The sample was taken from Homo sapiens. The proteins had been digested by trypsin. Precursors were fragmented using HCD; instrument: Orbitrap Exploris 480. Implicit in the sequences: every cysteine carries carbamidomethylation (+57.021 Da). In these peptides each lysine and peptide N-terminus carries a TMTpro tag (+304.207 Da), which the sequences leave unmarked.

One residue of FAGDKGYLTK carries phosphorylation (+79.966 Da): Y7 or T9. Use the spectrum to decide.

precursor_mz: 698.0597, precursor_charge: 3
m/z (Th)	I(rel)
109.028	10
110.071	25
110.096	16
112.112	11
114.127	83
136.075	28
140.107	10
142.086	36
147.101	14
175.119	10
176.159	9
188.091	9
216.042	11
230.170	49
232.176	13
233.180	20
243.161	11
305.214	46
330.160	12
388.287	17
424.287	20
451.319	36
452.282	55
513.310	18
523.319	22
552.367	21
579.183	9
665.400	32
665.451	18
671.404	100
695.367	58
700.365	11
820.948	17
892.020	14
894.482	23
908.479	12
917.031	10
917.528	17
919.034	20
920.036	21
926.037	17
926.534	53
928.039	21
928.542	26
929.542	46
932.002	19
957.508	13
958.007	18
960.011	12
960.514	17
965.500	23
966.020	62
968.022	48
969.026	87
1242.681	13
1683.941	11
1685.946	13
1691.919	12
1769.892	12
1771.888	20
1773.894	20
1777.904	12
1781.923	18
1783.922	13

The modification lies on Y7, hence FAGDKGY[Phospho]LTK. Looking at y2 at 552.367 and y3 at 665.451, the match is with Y7, not with T9.

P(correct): 99%
What each peak is: 136.075: imm. Y, 216.042: imm. Y(ph), 305.214: whole tag, 424.287: a1, 451.319: y1, 452.282: b1, 523.319: b2, 552.367: y2, 665.400: precursor-H3PO4(3+), 665.451: y3, 695.367: b4, 820.948: y9(2+), 908.479: y4, 965.500: y5